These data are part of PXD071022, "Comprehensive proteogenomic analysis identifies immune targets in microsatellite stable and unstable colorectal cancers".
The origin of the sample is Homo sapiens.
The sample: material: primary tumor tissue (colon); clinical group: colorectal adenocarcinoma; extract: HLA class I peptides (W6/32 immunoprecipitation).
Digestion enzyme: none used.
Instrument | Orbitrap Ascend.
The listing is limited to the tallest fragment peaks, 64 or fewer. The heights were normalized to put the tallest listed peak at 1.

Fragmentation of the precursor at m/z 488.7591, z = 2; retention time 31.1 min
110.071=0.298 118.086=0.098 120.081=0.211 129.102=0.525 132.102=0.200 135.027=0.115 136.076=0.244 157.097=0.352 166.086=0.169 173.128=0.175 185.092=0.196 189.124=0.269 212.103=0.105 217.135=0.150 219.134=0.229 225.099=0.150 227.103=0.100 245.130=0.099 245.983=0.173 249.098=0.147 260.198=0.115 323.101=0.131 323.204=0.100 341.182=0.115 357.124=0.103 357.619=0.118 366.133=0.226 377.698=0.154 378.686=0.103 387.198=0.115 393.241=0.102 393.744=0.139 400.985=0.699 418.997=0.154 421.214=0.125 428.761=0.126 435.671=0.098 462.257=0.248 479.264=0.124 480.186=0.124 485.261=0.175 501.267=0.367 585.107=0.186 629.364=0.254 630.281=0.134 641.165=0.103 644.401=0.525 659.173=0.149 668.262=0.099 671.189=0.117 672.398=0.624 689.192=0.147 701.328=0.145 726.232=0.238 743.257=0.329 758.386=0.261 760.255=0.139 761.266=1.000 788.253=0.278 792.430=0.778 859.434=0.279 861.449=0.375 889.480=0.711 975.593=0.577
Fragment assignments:
mz,ion
118.086,y1
219.134,y2
501.267,y5
629.364,y6
792.430,y7
889.480,y8
185.092,b2
758.386,b7
859.434,b8
421.214,b8-H2O++
157.097,a2
136.076,Imm-Y
First choice: SPYKPGQTV (confidence 99%)
Modified residues: none | Molecular formula: C44H69N11O14 | Theoretical neutral mass: 975.5025 Da | Explained intensity: 26% | Bonds covered: 6 of 8 | Organism: Homo sapiens | Measured neutral mass: 975.504 Da